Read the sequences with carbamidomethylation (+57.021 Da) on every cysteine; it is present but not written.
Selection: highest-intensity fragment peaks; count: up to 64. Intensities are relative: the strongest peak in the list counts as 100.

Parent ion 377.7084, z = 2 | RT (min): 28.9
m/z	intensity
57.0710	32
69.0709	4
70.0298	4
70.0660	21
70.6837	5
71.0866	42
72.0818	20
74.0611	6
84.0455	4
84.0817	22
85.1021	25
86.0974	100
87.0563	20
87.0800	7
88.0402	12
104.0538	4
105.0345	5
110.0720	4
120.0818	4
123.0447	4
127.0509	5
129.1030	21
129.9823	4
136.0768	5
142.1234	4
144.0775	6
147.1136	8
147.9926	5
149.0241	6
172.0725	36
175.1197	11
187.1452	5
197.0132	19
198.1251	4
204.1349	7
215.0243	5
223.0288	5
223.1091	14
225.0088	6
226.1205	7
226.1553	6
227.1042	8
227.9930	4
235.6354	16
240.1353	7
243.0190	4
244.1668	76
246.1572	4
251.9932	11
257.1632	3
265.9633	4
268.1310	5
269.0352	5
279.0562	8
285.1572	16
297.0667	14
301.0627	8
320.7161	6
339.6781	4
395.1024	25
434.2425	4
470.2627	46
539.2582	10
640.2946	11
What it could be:
1. NGLPEPK	75%
Neutral mass: 753.402 Da
Identified fragments:
| m/z | ion |
|---|---|
| 70.0660 | immonium P |
| 84.0455 | immonium E-H2O |
| 84.0817 | immonium K-NH3 |
| 86.0974 | immonium L/I |
| 87.0563 | a1 |
| 129.1030 | y1-H2O |
| 144.0775 | a2 |
| 147.1136 | y1 |
| 172.0725 | b2 |
| 226.1553 | y2-H2O |
| 227.1042 | internal-PE |
| 235.6354 | y4²⁺ |
| 244.1668 | y2 |
| 257.1632 | a3 |
| 268.1310 | b3-NH3 |
| 285.1572 | b3 |
| 470.2627 | y4 |

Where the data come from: The digestion used trypsin. Tandem mass spectra were obtained on Q Exactive.